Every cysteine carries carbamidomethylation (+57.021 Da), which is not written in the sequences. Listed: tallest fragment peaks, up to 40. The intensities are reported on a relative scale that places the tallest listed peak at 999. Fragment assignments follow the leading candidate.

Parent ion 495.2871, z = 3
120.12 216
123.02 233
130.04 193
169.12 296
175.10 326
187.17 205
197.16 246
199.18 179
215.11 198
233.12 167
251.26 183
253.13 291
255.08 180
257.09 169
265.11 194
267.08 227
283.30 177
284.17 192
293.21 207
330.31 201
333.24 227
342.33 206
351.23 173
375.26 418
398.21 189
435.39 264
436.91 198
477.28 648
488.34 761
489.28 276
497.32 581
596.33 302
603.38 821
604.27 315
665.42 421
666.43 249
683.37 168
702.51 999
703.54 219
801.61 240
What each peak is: 169.12 (a2); 175.10 (y1); 197.16 (b2); 333.24 (b7-H2O++); 342.33 (b7++); 375.26 (y3); 488.34 (y4); 489.28 (y4 isotope); 497.32 (b5); 596.33 (b6); 603.38 (y5); 604.27 (y5 isotope); 665.42 (b7-H2O); 683.37 (b7); 702.51 (y6); 703.54 (y6 isotope); 801.61 (y7)
Likeliest peptide: VPVSNVSVVDLTVR (secure, 99%)
Modified residues: none | Elemental formula: C65H114N18O21 | Precursor mass error: -0.8 ppm | Explained intensity: 57% | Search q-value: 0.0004 | Precursor neutral mass: 1482.839 Da | Order taken from the database: V1-P2, V3-N5, T12-V13

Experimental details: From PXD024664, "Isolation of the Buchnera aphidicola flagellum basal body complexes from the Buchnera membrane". The sample was prepared from Buchnera aphidicola str. APS (Acyrthosiphon pisum). Cleavage enzyme: trypsin. Measurements were performed with Orbitrap Fusion as the instrument. The fragment scans are low resolution (about ±0.5 m/z).